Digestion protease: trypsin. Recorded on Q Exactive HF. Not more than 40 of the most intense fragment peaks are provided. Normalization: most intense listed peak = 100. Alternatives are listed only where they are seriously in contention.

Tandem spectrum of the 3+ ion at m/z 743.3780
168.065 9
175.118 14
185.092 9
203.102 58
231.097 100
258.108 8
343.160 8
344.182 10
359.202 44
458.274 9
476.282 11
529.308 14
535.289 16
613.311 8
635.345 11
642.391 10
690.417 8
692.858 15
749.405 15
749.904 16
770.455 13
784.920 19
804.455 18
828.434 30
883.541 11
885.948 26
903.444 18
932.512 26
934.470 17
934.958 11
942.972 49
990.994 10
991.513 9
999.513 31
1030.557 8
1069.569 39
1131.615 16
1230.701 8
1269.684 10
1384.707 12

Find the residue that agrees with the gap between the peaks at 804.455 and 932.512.
The step is 128.057; glutamine (Q) has residue mass 128.059 and matches it.

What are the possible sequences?
TEINDSALDSIHQNTITSIR (secure)

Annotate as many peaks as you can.
175.118 [y1], 203.102 [a2], 231.097 [b2], 343.160 [internal IND], 344.182 [b3], 458.274 [y4-H2O], 476.282 [y4], 535.289 [y9 2+], 635.345 [y11 2+], 690.417 [y6], 692.858 [y12 2+], 749.405 [y13 2+], 749.904 [y13 2+ isotope], 784.920 [y14 2+], 804.455 [y7], 828.434 [y15 2+], 885.948 [y16 2+], 932.512 [y8], 942.972 [y17 2+], 990.994 [y18-NH3 2+], 999.513 [y18 2+], 1069.569 [y9], 1269.684 [y11], 1384.707 [y12]

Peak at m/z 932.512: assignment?
mz=932.512; ion=y8; description=the last 8 residues (QNTITSIR), charge 1+